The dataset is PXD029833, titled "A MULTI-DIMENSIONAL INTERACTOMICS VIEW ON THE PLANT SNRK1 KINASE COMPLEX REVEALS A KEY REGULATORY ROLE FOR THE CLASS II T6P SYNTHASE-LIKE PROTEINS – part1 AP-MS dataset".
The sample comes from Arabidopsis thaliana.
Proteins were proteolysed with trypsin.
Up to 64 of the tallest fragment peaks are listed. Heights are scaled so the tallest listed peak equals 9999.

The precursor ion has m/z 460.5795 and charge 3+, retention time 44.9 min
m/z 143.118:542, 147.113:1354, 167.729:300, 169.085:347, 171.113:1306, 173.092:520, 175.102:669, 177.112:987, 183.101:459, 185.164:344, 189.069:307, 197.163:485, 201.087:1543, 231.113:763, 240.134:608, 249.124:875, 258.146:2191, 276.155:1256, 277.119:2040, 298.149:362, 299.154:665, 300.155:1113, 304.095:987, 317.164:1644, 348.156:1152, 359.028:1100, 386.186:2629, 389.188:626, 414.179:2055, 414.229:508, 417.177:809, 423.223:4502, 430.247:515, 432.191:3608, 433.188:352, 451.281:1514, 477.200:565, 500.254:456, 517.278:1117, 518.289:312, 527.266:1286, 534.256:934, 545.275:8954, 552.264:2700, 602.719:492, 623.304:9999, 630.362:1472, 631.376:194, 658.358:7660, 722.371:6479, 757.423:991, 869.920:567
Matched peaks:
147.11  y1 +K
276.16  y2 +E
423.22  y3 +F
552.26  y4 +E
623.30  y5 +A
722.37  y6 +V
317.16  b3 +KGM
432.19  b4 +D
545.28  b5 +L
658.36  b6 +L
757.42  b7 +V
258.15  y2-H2O
534.26  y4-H2O
299.15  b3-H2O
414.18  b4-H2O
527.27  b5-H2O
517.28  a5
630.36  a6
143.12  internal VA-CO
171.11  internal VA
173.09  internal AE-CO
189.07  internal GM
201.09  internal AE
249.12  internal EF-CO
277.12  internal EF
300.16  internal VAE
304.10  internal GMD
348.16  internal AEF
417.18  internal GMDL
477.20  internal AEFE
Possible identities:
1) KGMDLLVAEFEK (99%)
Molecular formula: C62H102N14O19S
Calculated monoisotopic mass: 1378.7166 Da
Precursor error: +0.0 ppm
Backbone bonds with an ion: 9 of 11
Order not fixed by the main ion series: K1-M3